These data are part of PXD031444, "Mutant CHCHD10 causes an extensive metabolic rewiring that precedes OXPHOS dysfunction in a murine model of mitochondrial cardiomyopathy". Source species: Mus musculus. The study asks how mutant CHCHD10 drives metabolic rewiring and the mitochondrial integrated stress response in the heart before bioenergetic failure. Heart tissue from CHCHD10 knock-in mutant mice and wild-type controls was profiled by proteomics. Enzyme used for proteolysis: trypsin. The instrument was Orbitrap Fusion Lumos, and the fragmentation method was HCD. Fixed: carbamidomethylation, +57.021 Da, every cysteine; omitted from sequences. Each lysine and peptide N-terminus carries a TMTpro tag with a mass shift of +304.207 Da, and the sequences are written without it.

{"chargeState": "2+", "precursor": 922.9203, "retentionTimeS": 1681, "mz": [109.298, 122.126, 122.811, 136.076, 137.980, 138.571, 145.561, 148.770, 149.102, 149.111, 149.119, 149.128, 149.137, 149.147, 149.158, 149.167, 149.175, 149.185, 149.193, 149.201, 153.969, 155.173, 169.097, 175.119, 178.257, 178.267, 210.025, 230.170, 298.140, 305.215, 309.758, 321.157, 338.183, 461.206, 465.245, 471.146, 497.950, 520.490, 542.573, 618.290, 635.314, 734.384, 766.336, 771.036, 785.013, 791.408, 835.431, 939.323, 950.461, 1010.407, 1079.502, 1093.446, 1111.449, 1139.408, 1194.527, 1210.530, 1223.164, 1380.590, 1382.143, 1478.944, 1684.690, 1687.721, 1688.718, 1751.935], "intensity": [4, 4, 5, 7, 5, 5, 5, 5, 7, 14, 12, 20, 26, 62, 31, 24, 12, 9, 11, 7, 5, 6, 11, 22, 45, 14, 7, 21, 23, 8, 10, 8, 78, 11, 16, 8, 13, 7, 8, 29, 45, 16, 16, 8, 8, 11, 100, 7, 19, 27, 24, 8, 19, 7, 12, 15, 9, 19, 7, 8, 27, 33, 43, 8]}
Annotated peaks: {"175.119": "y1 +R", "338.183": "y2 +Y", "635.314": "y5 +PAE", "734.384": "y6 +V", "835.431": "y7 +T", "950.461": "y8 +D", "1079.502": "y9 +E", "1194.527": "y10 +D", "1380.590": "y12 +GE", "465.245": "b1 +C", "766.336": "b4 +GED", "1010.407": "b6 +ED", "1111.449": "b7 +T", "1210.530": "b8 +V", "321.157": "y2-NH3", "618.290": "y5-NH3", "1093.446": "b7-H2O", "169.097": "internal PA", "298.140": "internal PAE", "461.206": "internal PAEY", "136.076": "imm. Y", "305.215": "cleaved tag"}
Sequence: CGEDEDTVPAEYR - firm, 99%
Modifications: only the fixed ones | Chemical formula: C70[13C]7H118N18[15N]2O30S | Monoisotopic mass: 1843.8219 Da | Mass error: +2.2 ppm | Intensity explained: 48% | Source protein: Calpastatin (Cast, P51125) | Protein positions: 408-420 | Neutral mass: 1843.826 Da | Order taken from the database: G2-E3, P9-E11